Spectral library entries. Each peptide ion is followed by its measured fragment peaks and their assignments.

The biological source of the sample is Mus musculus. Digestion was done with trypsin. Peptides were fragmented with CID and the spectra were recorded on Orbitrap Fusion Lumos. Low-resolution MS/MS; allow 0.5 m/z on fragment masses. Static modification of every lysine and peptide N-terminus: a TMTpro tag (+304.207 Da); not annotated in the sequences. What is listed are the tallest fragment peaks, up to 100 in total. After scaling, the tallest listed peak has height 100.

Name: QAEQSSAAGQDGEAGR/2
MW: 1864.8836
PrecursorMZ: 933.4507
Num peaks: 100
303.2 11 y(3)
323.2 5
334.0 4
336.1 3
405.4 6 a(1)
433.2 28 b(1)
447.1 5
459.2 3
489.2 89 y(5)
489.8 3
504.2 12 b(2)
587.2 3 y(6)-NH3
604.2 14 y(6)
629.3 4
633.4 19 b(3)
692.0 3
718.1 4
732.1 5 y(7)
733.3 9 a(4)
738.4 4
758.9 3
761.4 20 b(4)
764.3 3
771.7 3
772.4 27 y(8)-NH3
773.8 3
789.3 26 y(8)
790.3 4 y(8) isotope
799.6 3
812.5 5
830.4 3 b(5)-H2O
842.1 3
845.2 3
848.4 15 b(5)
860.5 24 y(9)
862.3 4
871.4 4
873.1 3
874.3 4
889.3 7
897.3 3
898.4 3
899.3 3
902.8 3
904.4 3
905.0 3
915.5 39
916.3 10
917.1 10
918.5 3 b(6)-NH3
924.2 31
924.8 48 precursor-H2O 2+
925.5 3
926.2 5
988.3 8 b(7)-H2O
1005.4 3
1006.5 31 b(7)
1018.4 18 y(11)
1077.4 22 b(8)
1078.5 7 b(8) isotope
1105.5 20 y(12)
1134.6 5 b(9)
1215.5 5 y(13)-H2O
1216.5 7 y(13)-NH3
1233.4 18 y(13)
1234.2 6
1244.9 4
1262.6 18 b(10)
1344.6 4 y(14)-H2O
1359.5 8 b(11)-H2O
1362.6 25 y(14)
1363.7 3 y(14) isotope
1376.6 3
1377.6 100 b(11)
1378.4 13
1417.8 3 b(12)-NH3
1433.7 57 y(15)
1434.7 3
1543.9 16
1544.9 5
1561.8 7
1563.9 16 b(13)
1564.6 5
1633.8 3
1634.8 9 b(14)
1636.8 11
1687.8 5
1688.8 5
1690.9 4
1691.8 7 b(15)
1693.7 4
1704.8 33
1705.8 51
1706.8 21
1707.7 15
1708.8 25
1709.9 28
1710.9 19
1711.9 20
1713.0 4
How sure: very strong

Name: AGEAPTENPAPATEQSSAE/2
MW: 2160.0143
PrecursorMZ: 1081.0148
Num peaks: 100
376.2 2 b(1)
527.1 4
562.2 15 b(3)
586.1 2
595.9 2
604.0 2
614.3 4
632.2 3 y(6)-H2O
633.3 37 b(4)
634.1 2 b(4) isotope
650.0 3
663.3 6
664.2 5
684.1 2
685.2 2
701.3 4
751.0 6
754.2 6
821.0 3
822.2 3
828.9 5
831.2 5
833.4 3
845.2 5
848.4 2
894.7 3
896.4 3
901.2 6
903.1 3
905.9 3
919.3 78 y(9)
920.2 6 y(9) isotope
922.3 6
923.5 3
924.6 2
928.3 18
930.8 2
931.8 2
937.2 3
940.4 3
942.2 3
947.8 3
951.2 4
954.4 14
960.3 53 b(7)
961.1 3
970.6 2
973.9 5
981.3 3
988.8 3
989.9 4
995.2 3
998.3 13
999.1 3
1001.6 2
1007.0 4
1009.4 3
1037.3 3
1040.2 3
1048.9 4
1050.6 2
1054.7 5
1056.5 4 b(8)-H2O
1058.6 5
1062.2 10
1063.0 13
1068.7 4
1072.0 2
1074.3 6 b(8)
1087.4 8 y(11)
1145.9 2
1167.8 2
1169.0 4
1179.5 2
1184.4 5 y(12)-NH3
1201.3 45 y(12)
1202.4 3 y(12) isotope
1212.1 3
1242.5 100 b(10)
1245.1 3
1255.8 4
1266.3 2
1283.8 2
1285.1 3
1292.5 2
1306.8 3
1330.4 5 y(13)
1345.7 2
1363.4 2
1372.0 3
1410.7 12 b(12)
1511.7 10 b(13)
1515.3 2
1528.7 27 y(15)
1529.7 5 y(15) isotope
1599.8 8 y(16)
1640.8 6 b(14)
1768.7 7
1769.8 2
1785.5 5
How sure: very strong

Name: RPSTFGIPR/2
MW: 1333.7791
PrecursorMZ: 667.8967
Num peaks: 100
272.1 3 y(2)
417.8 2
419.1 5
425.6 3
433.3 2 a(1)
442.5 3
451.1 9
452.0 3
461.2 9 b(1)
472.2 2
475.6 2
515.6 2
518.1 3
532.2 7
533.1 2
542.5 3
551.2 2
552.1 3
559.2 7
566.0 2
567.5 3
569.1 2
578.3 2
580.0 2
580.8 3
581.7 2
589.6 13
615.1 3
618.8 2
622.3 2
623.5 6
624.5 3
632.1 4
634.0 2
634.8 3
635.9 7
636.7 5
637.8 17
640.1 2
640.9 4
644.0 3
644.7 4
645.7 11
646.8 13
649.4 10
650.2 5
651.0 3
651.8 16
652.9 8
655.4 2
656.2 6
657.0 2
657.9 3
659.1 100 precursor-H2O 2+
660.0 4
661.7 7
690.4 2
702.0 3
710.6 3
731.9 3
756.4 2
757.8 2
784.0 2
808.5 2
814.8 3
836.6 2
837.6 5
838.7 3
850.2 3
860.9 2
874.4 20 y(8)
875.2 2 y(8) isotope
883.4 4
884.5 2
920.9 5
922.0 3
1016.2 4
1030.4 3
1032.5 3
1035.4 4
1046.4 2
1063.4 11 b(7)
1081.5 3
1102.5 2
1105.5 2
1117.4 5
1152.2 2
1157.6 3
1159.5 2
1160.4 7 b(8)
1162.0 2
1163.5 2
1173.6 11
1174.5 15
1175.5 10
1176.6 7
1177.5 10
1178.5 12
1179.6 10
1180.6 9
How sure: strong

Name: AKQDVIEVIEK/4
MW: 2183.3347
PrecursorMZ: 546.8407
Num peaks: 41
243.3 2
281.8 2
290.8 1
342.2 1
347.3 6 y(3) 2+
384.3 1
388.1 2
396.8 2 y(4) 2+
422.0 5
450.5 5
451.3 27 y(1)
452.3 5 y(1) isotope
461.4 3 y(5) 2+
465.0 22
488.7 2
498.0 84
499.2 2
518.0 1
526.5 3 b(4) 2+
527.8 2
529.4 1
535.0 3
535.7 100
536.8 2
537.7 5
562.3 4 y(2)-H2O
566.3 2
575.8 6 b(5) 2+
578.2 2
578.8 38
580.3 41 y(2)
581.3 6 y(2) isotope
632.3 6 b(6) 2+
633.0 1
675.5 1
693.4 8 y(3)
694.5 2 y(3) isotope
696.9 27 b(7) 2+
745.6 2
746.5 41 b(8) 2+
803.1 7 b(9) 2+
How sure: very strong

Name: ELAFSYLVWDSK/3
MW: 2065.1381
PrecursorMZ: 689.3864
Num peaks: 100
338.2 3
411.1 6
420.0 3
450.1 3
451.2 23 y(1)
452.1 4 y(1) isotope
455.2 3
469.7 4
479.3 2
496.1 4
498.2 2
499.1 13 b(6)-H2O 2+
502.2 4
504.3 2
508.1 9 b(6) 2+
509.2 2
513.0 3
513.9 7
520.1 3
521.1 3
522.1 4
526.1 3
534.2 3
537.2 4
538.2 22 y(2)
539.2 3 y(2) isotope
552.4 3
564.7 51 b(7) 2+
565.6 4
569.5 4
573.4 3
574.2 2
576.1 4
578.0 6
583.4 8
587.4 3
590.1 3
595.0 2
603.4 2
605.2 3
614.4 100 b(8) 2+
616.7 3
618.3 2 b(3)
623.3 5
625.0 7
627.2 3
628.0 3
631.5 3
632.4 2
633.3 3
635.4 7
636.9 8
639.2 2
643.1 3
645.4 4
646.1 3
650.9 2
653.3 23 y(3)
654.3 5 y(3) isotope
656.3 4
658.5 3
659.5 5
661.1 7
666.4 3
668.2 4
669.2 4
671.3 30
672.2 7
673.0 5
674.6 4
676.4 3
677.5 16
678.6 4
680.3 29
707.4 23 b(9) 2+
715.3 3
738.0 3
753.4 2
764.5 3
765.2 5
793.2 4
794.4 4
807.5 4
808.5 24
809.4 3
821.5 5
835.3 3
839.4 24 y(4)
840.5 4 y(4) isotope
848.1 3
852.7 3
860.8 3
876.2 3
881.6 3
892.4 4
938.3 5
939.2 2
1015.7 5
1128.7 7
1227.7 8 b(8)
How sure: very strong

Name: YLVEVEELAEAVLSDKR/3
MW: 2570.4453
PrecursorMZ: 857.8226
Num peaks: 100
304.1 13 y(2) 2+
304.9 2
358.0 2
405.2 2
430.1 2
440.2 3 a(1)
447.1 4
448.1 2
451.1 2
454.8 4
468.2 6 b(1)
519.5 7
546.9 8 y(7) 2+
553.3 1
581.2 6 b(2)
582.2 2 b(2) isotope
583.8 9 b(7) 2+
607.4 11 y(2)
608.4 2 y(2) isotope
611.8 2
635.3 1
640.5 11 b(8) 2+
646.9 2
652.7 1
676.1 10 b(9) 2+
680.4 7 b(3)
681.4 2 b(3) isotope
703.6 4 y(10) 2+
722.4 4 y(3)
740.3 3 b(10) 2+
741.0 2
749.3 2
767.9 5 y(11) 2+
776.2 3
792.4 3
809.5 19 y(4) or b(4)
810.6 3
825.5 1
832.9 2
835.6 2
840.1 3
844.1 2
846.3 2
848.9 2
851.9 2 precursor-H2O 3+
882.2 4
905.5 2
908.6 6 b(5)
909.6 3 b(5) isotope
922.4 6 y(5)
923.5 4 y(5) isotope
937.4 1
938.2 2
946.5 5 y(14) 2+
947.2 3
959.3 2
996.3 10 y(15) 2+
1004.5 2
1021.5 6 y(6)
1022.4 3 y(6) isotope
1037.5 3 b(6)
1038.7 3
1052.4 3
1053.0 18 y(16) 2+
1076.5 2
1092.7 4 y(7)
1093.6 1 y(7) isotope
1098.4 2
1134.6 4
1166.8 6
1170.3 8
1171.2 8
1172.2 3
1197.3 8
1198.2 6
1198.9 1
1199.7 4
1205.4 8
1206.0 62
1206.7 100
1207.9 50
1209.5 1
1220.5 5
1221.5 9 y(8)
1222.6 3 y(8) isotope
1279.7 3 b(8)
1280.6 2 b(8) isotope
1292.6 4 y(9)
1293.8 4 y(9) isotope
1350.6 1
1405.8 2 y(10)
1479.9 4 b(10)
1480.9 3 b(10) isotope
1550.9 2
1650.0 2
1651.1 1
1763.0 2
1764.0 3
1964.7 5
1965.6 5
How sure: very strong